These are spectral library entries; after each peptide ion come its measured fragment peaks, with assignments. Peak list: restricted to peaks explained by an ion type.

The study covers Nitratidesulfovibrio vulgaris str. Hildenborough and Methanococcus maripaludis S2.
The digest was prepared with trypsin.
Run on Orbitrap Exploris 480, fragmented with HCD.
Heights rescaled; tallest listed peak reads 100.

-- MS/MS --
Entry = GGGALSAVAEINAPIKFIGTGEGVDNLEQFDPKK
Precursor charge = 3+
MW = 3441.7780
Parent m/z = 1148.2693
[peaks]
120.081 ... 5 = imm. F; 129.102 ... 27 = y1-H2O; 147.113 ... 5 = y1; 172.073 ... 10 = b3;
215.115 ... 16 = a4; 243.109 ... 34 = b4; 328.198 ... 30 = a5; 339.241 ... 6 = int(PIK);
356.193 ... 23 = b5; 372.261 ... 100 = y3; 415.234 ... 9 = a6; 425.217 ... 8 = b6-H2O;
443.226 ... 12 = b6; 487.291 ... 7 = y4; 496.250 ... 18 = b7-H2O; 514.262 ... 25 = b7;
595.320 ... 17 = b8-H2O; 613.331 ... 22 = b8; 634.355 ... 5 = y5; 666.368 ... 6 = b9-H2O;
684.374 ... 12 = b9; 762.423 ... 7 = y6; 813.410 ... 12 = b10; 891.473 ... 7 = y7;
926.505 ... 6 = b11; 1061.571 ... 6 = y19²⁺; 1111.586 ... 9 = b13; 1118.583 ... 20 = y9;
1142.606 ... 9 = precursor-NH3³⁺; 1166.621 ... 17 = y21²⁺; 1167.117 ... 30 = y21²⁺ 13C; 1202.131 ... 5 = y22²⁺;
1233.639 ... 9 = y10; 1250.644 ... 5 = y23-NH3²⁺; 1259.164 ... 11 = y23²⁺; 1315.716 ... 14 = y24²⁺;
1316.223 ... 29 = y24²⁺ 13C; 1389.709 ... 12 = y12; 1407.258 ... 9 = y26-NH3²⁺; 1456.782 ... 5 = y27-NH3²⁺;
1465.300 ... 16 = y27²⁺; 1500.812 ... 10 = y28²⁺; 1544.333 ... 15 = y29²⁺; 1575.798 ... 5 = b32-H2O²⁺
Confidence: high